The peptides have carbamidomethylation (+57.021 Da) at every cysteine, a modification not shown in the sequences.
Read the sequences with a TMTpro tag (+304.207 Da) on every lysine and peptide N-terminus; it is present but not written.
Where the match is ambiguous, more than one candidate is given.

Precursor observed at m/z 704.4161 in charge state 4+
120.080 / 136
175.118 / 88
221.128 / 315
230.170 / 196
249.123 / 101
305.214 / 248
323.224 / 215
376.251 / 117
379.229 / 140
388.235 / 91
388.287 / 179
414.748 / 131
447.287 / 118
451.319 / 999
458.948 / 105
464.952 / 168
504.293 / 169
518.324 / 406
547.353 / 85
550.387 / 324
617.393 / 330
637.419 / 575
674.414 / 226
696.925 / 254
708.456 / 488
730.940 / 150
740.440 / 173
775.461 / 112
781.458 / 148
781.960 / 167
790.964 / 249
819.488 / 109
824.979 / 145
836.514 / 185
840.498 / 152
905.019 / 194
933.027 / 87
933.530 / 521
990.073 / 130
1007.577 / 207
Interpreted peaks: y1 +K = 451.319; y2 +V = 550.387; y3 +S = 637.419; y4 +A = 708.456; y5 +Q = 836.514; b1 +A = 376.251; b2 +A = 447.287; b3 +A = 518.324; b4 +V = 617.393; b5 +G = 674.414; b6 +T = 775.461; b9 2+ +ANK = 696.925; b10 2+ +S = 740.440; b11 2+ +T = 790.964; b12 2+ +V = 840.498; b13 2+ +E = 905.019; b14 2+ +G = 933.530; b15 2+ +I = 990.073; y5-NH3 = 819.488; b11-H2O 2+ = 781.960; int NK = 547.353; cleaved tag = 305.214
Suggested sequence: AAAVGTANKSTVEGIQASVK - confident
Precursor mass error: -2.8 ppm
Intensity explained: 69%
Bond coverage: 17 of 19
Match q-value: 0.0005
Source protein: Vinculin (VCL, P18206)
Protein's organism: Homo sapiens
Precursor neutral mass: 2813.635 Da

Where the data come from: The sample was prepared from Homo sapiens. The digest was prepared with trypsin. Fragmentation: HCD; instrument: Orbitrap Exploris 480.